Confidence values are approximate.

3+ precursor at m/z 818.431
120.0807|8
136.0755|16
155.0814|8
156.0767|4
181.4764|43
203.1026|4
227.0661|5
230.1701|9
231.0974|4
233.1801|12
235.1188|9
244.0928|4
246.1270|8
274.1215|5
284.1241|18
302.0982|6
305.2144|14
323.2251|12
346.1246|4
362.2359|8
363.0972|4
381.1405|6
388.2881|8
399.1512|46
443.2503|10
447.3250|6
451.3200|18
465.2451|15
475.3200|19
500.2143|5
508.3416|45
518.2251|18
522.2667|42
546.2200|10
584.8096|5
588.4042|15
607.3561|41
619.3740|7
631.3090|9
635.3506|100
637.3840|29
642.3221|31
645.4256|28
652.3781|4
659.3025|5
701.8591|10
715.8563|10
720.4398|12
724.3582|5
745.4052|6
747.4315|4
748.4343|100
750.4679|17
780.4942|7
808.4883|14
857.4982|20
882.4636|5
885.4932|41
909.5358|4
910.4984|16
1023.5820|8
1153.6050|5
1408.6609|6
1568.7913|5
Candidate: [+304.2071]-C[+57.0215]GILHPGEDFLC[+57.0215]LEGK[+304.2071]
Assignment confidence: 0.50
Close rivals: [+304.2071]-C[+57.0215]GIIHPGEDFLC[+57.0215]LEGK[+304.2071] (confidence 0.50)
Precursor neutral mass: 2452.271 Da
Identified fragments, taking the likeliest candidate:
  120.0807 Imm-F
  155.0814 int. PG
  235.1188 int. HP
  246.1270 int. LC[+57.0215]-28
  274.1215 int. LC[+57.0215]
  284.1241 int. PGE
  302.0982 int. GED
  305.2144 tag ion
  399.1512 int. PGED
  443.2503 b5^2
  451.3200 y1
  465.2451 b1
  508.3416 y2
  522.2667 b2
  546.2200 int. PGEDF
  584.8096 b8^2
  607.3561 a3
  619.3740 y3-18
  635.3506 b3
  637.3840 y3
  642.3221 b9^2
  659.3025 int. PGEDFL
  715.8563 b10^2
  720.4398 a4
  748.4343 b4
  750.4679 y4
  857.4982 a5
  885.4932 b5
  910.4984 y5
  1023.5820 y6
  1568.7913 y11

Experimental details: Organisms in this study: Homo sapiens and Mus musculus. The study tests whether the enzyme PCMT1 forms the C-terminal cyclic imide degron recognised by cereblon (CRBN), and how PCMT1 and CRBN regulate substrates such as GLUL and PPA1. The deposited runs are high-pH fractions of one TMT-multiplexed proteome of hippocampus from wild-type and Crbn knockout mice, with 4 mice per genotype. Urea lysis, reduction and alkylation, methanol-chloroform precipitation, Lys-C/trypsin digestion, TMTpro 16-plex labelling, high-pH reverse-phase fractionation into 20 pooled fractions, LC-MS/MS on an Orbitrap Eclipse. Sample conditions: run type: fraction series; material: hippocampus; tmt channels: wild type and Crbn knockout mice (4 each); fraction: 10. The proteins were cleaved with trypsin. The spectra come from Orbitrap Eclipse, and fragmentation was by HCD.